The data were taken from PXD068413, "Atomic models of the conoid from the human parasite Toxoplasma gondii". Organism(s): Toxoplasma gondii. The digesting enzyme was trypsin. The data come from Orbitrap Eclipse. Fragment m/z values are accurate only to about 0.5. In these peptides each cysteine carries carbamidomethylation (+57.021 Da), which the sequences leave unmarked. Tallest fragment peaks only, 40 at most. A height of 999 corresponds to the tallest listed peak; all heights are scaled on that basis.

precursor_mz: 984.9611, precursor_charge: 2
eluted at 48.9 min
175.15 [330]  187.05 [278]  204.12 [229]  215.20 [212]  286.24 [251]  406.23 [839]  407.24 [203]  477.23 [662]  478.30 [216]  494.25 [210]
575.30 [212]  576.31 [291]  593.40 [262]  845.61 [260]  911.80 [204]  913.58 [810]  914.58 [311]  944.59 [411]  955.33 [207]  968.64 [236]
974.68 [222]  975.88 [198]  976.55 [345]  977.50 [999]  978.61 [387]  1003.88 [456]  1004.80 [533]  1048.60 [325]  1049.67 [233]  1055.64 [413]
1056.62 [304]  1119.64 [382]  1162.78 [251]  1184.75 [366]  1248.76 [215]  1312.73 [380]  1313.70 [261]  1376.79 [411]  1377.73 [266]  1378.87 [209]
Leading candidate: QFM(ox)AVQEAAPTQM(ox)LSER (fairly high)
Modified residues: oxidation on M3 and oxidation on M13
Molecular formula: C82H133N23O29S2
Theoretical neutral mass: 1967.9081 Da
Error: -0.2 ppm
Cleavages seen: 7 of 16
Source protein: E3 UFM1-protein ligase 1-like N-terminal domain-containing protein (TGME49_222360, S8GU11)
Order not shown by the fragments: Q1-A4, P10-E16
Assignments: 175.15 = y1, 286.24 = y2-H2O, 406.23 = b3-NH3, 407.24 = b3-NH3 isotope, 477.23 = b4-NH3, 478.30 = b4-NH3 isotope, 494.25 = b4, 575.30 = b5-H2O, 576.31 = b5-NH3, 593.40 = b5, 977.50 = y8, 978.61 = y8 isotope, 1048.60 = y9, 1049.67 = y9 isotope, 1119.64 = y10, 1248.76 = y11, 1376.79 = y12, 1377.73 = y12 isotope